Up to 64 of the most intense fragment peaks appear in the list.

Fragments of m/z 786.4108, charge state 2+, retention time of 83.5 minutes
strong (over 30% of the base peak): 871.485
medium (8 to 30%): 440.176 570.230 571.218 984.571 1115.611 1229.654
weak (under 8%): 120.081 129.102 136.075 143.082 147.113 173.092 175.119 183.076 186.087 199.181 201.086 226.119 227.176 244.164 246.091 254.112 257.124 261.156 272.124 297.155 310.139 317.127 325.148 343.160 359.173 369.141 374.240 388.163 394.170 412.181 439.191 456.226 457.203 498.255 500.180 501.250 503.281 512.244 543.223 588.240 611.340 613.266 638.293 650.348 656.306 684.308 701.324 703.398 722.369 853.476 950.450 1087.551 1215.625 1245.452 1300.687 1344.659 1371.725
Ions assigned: 147.11 = y1; 261.16 = y3; 374.24 = y4; 503.28 = y5; 703.40 = y7; 871.49 = y9; 984.57 = y10; 1115.61 = y11; 1229.65 = y12; 1300.69 = y13; 1371.73 = y14; 201.09 = b2; 272.12 = b3; 343.16 = b4; 457.20 = b5; 588.24 = b6; 701.32 = b7; 129.10 = y1-18; 853.48 = y9-18; 183.08 = b2-18; 254.11 = b3-18; 325.15 = b4-18; 439.19 = b5-18; 440.18 = b5-17; 570.23 = b6-18; 571.22 = b6-17; 173.09 = a2; 143.08 = AA internal; 186.09 = AN internal; 246.09 = NM internal; 257.12 = AAN internal; 317.13 = ANM internal; 359.17 = NMI internal; 388.16 = AANM internal; 456.23 = NMIP internal; 498.26 = PATVE internal; 611.34 = PATVEL internal
First choice: EAAANMIPATVELGGK
How sure: very high
Mods: none
Elemental formula: C67H114N18O23S
Calculated mass: 1570.8025 Da
Explained intensity: 80%
Bonds covered: 11 of 15
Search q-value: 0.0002
Neutral mass: 1570.807 Da
Order not fixed by the main ion series: E1-A2, P8-A9, T10-V11

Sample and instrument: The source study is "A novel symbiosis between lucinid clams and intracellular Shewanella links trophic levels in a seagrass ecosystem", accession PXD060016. Metaproteomic study of gill tissue from the lucinid clam Loripes orbiculatus collected in intertidal seagrass meadows at two sites, characterising the sulfur-oxidizing symbiont and a novel intracellular Shewanella symbiont. Twenty specimens (10 per site) were analysed. Conditions of this sample: organism: Loripes orbiculatus with symbionts (Candidatus Thiodiazotropha taylori, Shewanella sp.); material: gill tissue; setting: intertidal seagrass sediment. Proteolysis was carried out with trypsin. Instrument: Q Exactive HF; fragmentation: HCD.